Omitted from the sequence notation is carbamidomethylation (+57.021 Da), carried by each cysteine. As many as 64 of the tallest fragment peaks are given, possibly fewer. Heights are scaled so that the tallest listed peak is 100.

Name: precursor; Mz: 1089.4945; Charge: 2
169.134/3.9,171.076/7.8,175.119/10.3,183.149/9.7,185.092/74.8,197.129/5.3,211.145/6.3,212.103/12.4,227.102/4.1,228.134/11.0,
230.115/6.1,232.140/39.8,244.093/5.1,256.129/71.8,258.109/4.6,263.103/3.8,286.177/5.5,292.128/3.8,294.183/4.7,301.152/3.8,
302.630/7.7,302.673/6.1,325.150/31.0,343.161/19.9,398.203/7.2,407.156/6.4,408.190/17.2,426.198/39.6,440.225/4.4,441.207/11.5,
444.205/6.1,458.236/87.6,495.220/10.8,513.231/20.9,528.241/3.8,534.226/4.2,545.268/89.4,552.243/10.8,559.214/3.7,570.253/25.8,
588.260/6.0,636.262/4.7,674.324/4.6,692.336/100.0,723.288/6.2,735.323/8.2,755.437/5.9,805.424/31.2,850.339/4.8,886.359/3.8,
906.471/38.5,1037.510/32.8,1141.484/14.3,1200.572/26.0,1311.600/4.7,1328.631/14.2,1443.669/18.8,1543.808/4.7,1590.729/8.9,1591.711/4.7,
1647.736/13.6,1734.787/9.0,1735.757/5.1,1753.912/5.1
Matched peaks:
692.336 → y6
545.268 → y5
458.236 → y4
185.092 → b2
256.129 → b3
232.140 → y2
426.198 → b5-H2O
906.471 → y8
1037.510 → y9
805.424 → y7
325.150 → b4-H2O
1200.572 → y10
570.253 → b7-H2O
513.231 → b6-H2O
343.161 → b4
1443.669 → y12
1141.484 → b11
1328.631 → y11
1647.736 → y14
212.103 → int AAS-H2O
441.207 → y4-NH3
228.134 → a3
175.119 → y1
1734.787 → y15
1590.729 → y13
407.156 → int DQY
444.205 → b5
230.115 → int AAS
588.260 → b7
244.093 → int DQ
1311.600 → y11-NH3
674.324 → y6-H2O
440.225 → y4-H2O
227.102 → int PE
292.128 → int QY
528.241 → y5-NH3
263.103 → int FD
Match: (+42.01)-AAASTSGFDQYMTIFSPEGR, probability 0.99
Modified residues: acetylation on the N-terminus
Elemental formula: C95H140N24O33S
Precursor error: +0.4 ppm
Matched intensity: 84%
Backbone bonds with an ion: 17 of 19
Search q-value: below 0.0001
Source protein: Proteasome subunit alpha type-6 (EmuJ_000877400, A0A068YCY5)
Protein positions: 2-21
Precursor neutral mass: 2176.974 Da

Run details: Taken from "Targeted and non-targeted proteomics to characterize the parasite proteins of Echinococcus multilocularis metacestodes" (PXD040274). organism=Echinococcus multilocularis. Sample details: material: metacestode vesicle tissue; method: nanoLC C18, Q Exactive, data-dependent label-free. Protein digestion was performed with trypsin. The method of fragmentation was HCD.